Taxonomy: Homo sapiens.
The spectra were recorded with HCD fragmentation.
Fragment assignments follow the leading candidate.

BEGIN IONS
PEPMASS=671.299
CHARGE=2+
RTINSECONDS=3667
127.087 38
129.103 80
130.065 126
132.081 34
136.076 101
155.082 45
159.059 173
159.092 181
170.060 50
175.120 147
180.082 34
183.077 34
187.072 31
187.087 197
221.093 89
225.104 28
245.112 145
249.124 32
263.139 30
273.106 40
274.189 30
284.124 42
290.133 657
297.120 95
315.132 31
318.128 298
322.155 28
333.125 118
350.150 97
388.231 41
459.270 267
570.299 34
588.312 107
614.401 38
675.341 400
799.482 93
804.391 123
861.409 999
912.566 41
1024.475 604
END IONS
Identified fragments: 175.120 (y1 +R), 274.189 (y2 +V), 388.231 (y3 +N), 459.270 (y4 +A), 588.312 (y5 +E), 675.341 (y6 +S), 804.391 (y7 +E), 861.409 (y8 +G), 570.299 (y5-H2O), 187.072 (int. GE), 297.120 (int. EAN-H2O), 315.132 (int. EAN), 159.092 (imm W)
Top candidate: M[Oxidation]WFGESEANVR
Estimated probability: 0.98
Theoretical neutral mass: 1340.5819 Da
Explained intensity: 43%
Protein: Transitional endoplasmic reticulum ATPase (VCP, P55072)
Residues the ladder does not order: M1-F3